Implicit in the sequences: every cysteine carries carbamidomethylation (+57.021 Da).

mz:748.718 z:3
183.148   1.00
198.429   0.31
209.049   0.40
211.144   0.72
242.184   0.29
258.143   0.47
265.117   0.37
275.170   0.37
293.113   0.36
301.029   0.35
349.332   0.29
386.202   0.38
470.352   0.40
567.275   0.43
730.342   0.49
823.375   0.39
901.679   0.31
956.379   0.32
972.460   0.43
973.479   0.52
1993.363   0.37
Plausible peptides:
#1 LKVYEEQTAPLIEYYEQK, 90%
Chemical formula: C104H158N22O33; Theoretical neutral mass: 2243.1362 Da; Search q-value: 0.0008; Source protein: Adenylate kinase (adk, A0A0K2G9N7); Residues: 172-189; Protein's organism: Nitrospira moscoviensis; Neutral mass: 2243.132 Da; Order not shown by the fragments: L1-K2, V3-L11, I12-E13, Y15-E16, Q17-K18
Fragment assignments: 275.170 [y2], 567.275 [y4], 730.342 [y5], 972.460 [y7], 242.184 [b2], 258.143 [y2-NH3], 386.202 [y3-H2O]

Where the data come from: The sample analysed here came from Nitrospira moscoviensis. Conditions of this sample: run type: fraction series; strain: M-1; genome: NZ_CP011801.1; material: cells; medium: NOB mineral salts medium with nitrite; setting: membrane bioreactor, steady state; extract: soluble protein fraction, high pH reversed-phase fractionated; fraction: high pH fraction 3. Peptides were generated by digestion with trypsin. Acquisition instrument: Q Exactive.